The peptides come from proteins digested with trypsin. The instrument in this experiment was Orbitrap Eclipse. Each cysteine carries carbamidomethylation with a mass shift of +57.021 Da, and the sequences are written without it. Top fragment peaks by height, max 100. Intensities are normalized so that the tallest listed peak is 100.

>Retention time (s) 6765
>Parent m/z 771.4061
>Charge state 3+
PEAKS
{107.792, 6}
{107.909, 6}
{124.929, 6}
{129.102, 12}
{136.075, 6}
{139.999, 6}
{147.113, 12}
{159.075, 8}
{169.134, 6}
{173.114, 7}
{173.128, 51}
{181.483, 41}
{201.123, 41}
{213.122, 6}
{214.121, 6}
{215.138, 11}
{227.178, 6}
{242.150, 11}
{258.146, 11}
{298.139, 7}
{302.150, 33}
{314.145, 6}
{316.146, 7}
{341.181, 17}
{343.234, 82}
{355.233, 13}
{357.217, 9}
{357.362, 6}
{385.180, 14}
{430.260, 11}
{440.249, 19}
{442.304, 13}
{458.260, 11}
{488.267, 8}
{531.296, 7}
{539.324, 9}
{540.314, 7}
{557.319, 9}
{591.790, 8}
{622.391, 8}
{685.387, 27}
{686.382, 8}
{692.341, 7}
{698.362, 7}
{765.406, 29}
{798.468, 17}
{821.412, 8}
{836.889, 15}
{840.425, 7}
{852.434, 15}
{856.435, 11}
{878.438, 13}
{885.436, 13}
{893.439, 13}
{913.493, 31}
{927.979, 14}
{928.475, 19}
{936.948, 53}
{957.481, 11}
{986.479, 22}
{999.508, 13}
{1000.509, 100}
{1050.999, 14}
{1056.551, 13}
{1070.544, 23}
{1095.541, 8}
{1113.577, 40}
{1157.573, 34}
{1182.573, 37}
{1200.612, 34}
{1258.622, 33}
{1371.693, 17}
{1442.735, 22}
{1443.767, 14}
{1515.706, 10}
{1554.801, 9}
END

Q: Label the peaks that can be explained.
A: 302.150 is y2; 531.296 is y4; 765.406 is y6; 852.434 is y7; 999.508 is y8; 1070.544 is y9; 1157.573 is y10; 1258.622 is y11; 1371.693 is y12; 1442.735 is y13; 821.412 is y15²⁺; 878.438 is y16²⁺; 927.979 is y17²⁺; 1056.551 is y20²⁺; 201.123 is b2; 458.260 is b5; 557.319 is b6; 341.181 is b4-H2O; 440.249 is b5-H2O; 539.324 is b6-H2O; 1443.767 is b15-NH3; 173.128 is a2; 258.146 is int TGV; 314.145 is int NAQ; 385.180 is int NAQA; 928.475 is y17²⁺ isotope

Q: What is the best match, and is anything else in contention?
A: SLTGVVNAQALTSAFSPHTKPW [0.99]